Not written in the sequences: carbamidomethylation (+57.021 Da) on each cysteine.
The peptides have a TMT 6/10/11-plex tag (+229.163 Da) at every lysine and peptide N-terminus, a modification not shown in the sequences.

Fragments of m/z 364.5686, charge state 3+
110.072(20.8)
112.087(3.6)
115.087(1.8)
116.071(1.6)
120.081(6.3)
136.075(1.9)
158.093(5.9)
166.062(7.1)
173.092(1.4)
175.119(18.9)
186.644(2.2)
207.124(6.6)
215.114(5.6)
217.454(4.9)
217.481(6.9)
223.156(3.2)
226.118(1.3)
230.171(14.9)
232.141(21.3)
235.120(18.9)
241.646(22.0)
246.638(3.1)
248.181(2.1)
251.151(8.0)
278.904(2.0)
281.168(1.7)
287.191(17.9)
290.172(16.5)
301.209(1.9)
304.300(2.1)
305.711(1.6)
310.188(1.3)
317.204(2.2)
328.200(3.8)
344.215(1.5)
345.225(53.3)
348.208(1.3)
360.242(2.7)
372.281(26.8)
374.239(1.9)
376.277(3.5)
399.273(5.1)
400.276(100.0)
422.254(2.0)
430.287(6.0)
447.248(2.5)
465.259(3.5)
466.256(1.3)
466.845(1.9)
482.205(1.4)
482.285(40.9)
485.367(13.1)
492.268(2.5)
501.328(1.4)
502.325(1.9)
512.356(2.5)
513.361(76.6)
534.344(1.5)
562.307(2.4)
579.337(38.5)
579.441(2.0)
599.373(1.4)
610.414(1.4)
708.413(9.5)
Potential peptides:
- GLIPHLGR	99%
Molecular formula: C47[13C]4H87N14[15N]O11
Calculated mass: 1090.6814 Da
Precursor error: +2.3 ppm
Intensity explained: 84%
Cleavages seen: 7 of 7
Protein: Laminin subunit alpha 3 (Lama3, A0A1B0GWM3)
Residues: 1118-1125
Taxon: Rattus norvegicus
Order taken from the database: none
Ion assignments: imm. H = 110.072; imm. R-NH3 = 112.087; y1-NH3 = 158.093; y1 = 175.119; int(PH-CO) = 207.124; y2-NH3 = 215.114; int(HL-CO) = 223.156; intact tag = 230.171; y2 = 232.141; int(PH) = 235.120; y4^2 = 241.646; int(HL) = 251.151; b1 = 287.191; y5^2 = 290.172; y3-NH3 = 328.200; y3 = 345.225; a2 = 372.281; b5^2 = 374.239; b2 = 400.276; y4-NH3 = 465.259; y4 = 482.285; a3 = 485.367; b3 = 513.361; y5-NH3 = 562.307; y5 = 579.337; b4 = 610.414

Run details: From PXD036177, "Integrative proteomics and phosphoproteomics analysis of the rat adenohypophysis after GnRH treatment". The analysed material came from Rattus norvegicus. Conditions of this sample: material: adenohypophysis; multiplexed conditions: negative control and GnRH (gonadorelin) treated. The proteins had been digested by trypsin. Fragmentation by HCD; spectra measured on Q Exactive HF.